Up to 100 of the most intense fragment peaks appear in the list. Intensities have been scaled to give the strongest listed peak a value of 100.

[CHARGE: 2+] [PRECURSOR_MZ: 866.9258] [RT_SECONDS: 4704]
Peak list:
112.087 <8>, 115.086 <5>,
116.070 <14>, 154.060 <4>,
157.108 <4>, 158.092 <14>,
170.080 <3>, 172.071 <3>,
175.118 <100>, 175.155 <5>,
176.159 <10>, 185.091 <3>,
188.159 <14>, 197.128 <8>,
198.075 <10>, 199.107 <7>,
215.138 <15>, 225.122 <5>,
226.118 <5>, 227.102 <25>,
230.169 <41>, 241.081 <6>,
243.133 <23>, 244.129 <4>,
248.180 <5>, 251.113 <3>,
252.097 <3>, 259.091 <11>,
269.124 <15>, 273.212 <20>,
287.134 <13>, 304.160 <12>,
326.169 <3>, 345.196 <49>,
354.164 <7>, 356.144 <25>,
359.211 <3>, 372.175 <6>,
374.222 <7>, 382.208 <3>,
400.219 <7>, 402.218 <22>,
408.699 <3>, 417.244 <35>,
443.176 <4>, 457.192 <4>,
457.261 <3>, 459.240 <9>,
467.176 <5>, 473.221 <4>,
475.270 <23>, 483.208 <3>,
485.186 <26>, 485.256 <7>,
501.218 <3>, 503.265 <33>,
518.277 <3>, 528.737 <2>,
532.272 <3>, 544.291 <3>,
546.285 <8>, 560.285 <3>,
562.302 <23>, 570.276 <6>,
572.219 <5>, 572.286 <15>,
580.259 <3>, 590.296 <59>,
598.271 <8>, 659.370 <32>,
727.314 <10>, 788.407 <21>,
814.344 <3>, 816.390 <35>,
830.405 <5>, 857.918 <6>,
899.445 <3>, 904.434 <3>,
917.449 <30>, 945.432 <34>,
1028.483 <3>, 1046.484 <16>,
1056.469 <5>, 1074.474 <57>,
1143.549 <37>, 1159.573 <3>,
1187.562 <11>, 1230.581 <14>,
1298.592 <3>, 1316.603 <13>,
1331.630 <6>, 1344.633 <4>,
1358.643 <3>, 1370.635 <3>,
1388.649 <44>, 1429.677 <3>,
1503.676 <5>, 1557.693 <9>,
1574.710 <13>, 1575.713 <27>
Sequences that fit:
#1 [TMT6plex]-DGTSPEEEIEIER 99%
Modifications: a TMT 6/10/11-plex tag on the N-terminus
Theoretical neutral mass: 1731.8366 Da
Error: +0.3 ppm
Bond coverage: 11 of 12
Protein: ESF1 homolog (ESF1, Q9H501)
Residues: 691-703
Measured neutral mass: 1731.837 Da
Order taken from the database: P5-E6
Labelled peaks:
175.118 → y1
304.160 → y2
417.244 → y3
546.285 → y4
659.370 → y5
788.407 → y6
917.449 → y7
1143.549 → y9
1230.581 → y10
1331.630 → y11
1388.649 → y12
345.196 → b1
402.218 → b2
503.265 → b3
590.296 → b4
816.390 → b6
945.432 → b7
1074.474 → b8
1187.562 → b9
1316.603 → b10
1429.677 → b11
157.108 → y1-H2O
158.092 → y1-NH3
287.134 → y2-NH3
400.219 → y3-NH3
899.445 → y7-H2O
1028.483 → y8-H2O
1370.635 → y12-H2O
485.256 → b3-H2O
1056.469 → b8-H2O
1298.592 → b10-H2O
374.222 → a2
475.270 → a3
562.302 → a4
1046.484 → a8
857.918 → precursor-H2O²⁺
185.091 → int SP
199.107 → int PE-CO
215.138 → int EI-CO
225.122 → int EI-H2O
227.102 → int PE
241.081 → int EE-H2O
243.133 → int EI
259.091 → int EE
354.164 → int EEI-H2O
356.144 → int PEE
372.175 → int EEI
443.176 → int SPEE
485.186 → int PEEE
501.218 → int EEEI
598.271 → int PEEEI
727.314 → int PEEEIE
112.087 → imm(R-NH3)
230.169 → cleaved tag

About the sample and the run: The origin of the sample is Homo sapiens. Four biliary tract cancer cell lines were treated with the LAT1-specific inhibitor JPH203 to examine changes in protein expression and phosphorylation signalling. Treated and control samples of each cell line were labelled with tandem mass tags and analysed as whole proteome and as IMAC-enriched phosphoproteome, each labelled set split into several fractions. The sample: strain: KKU-213; material: biliary tract cancer cells; extract: whole proteome. The protease used was trypsin. Note that the instrument was Q Exactive.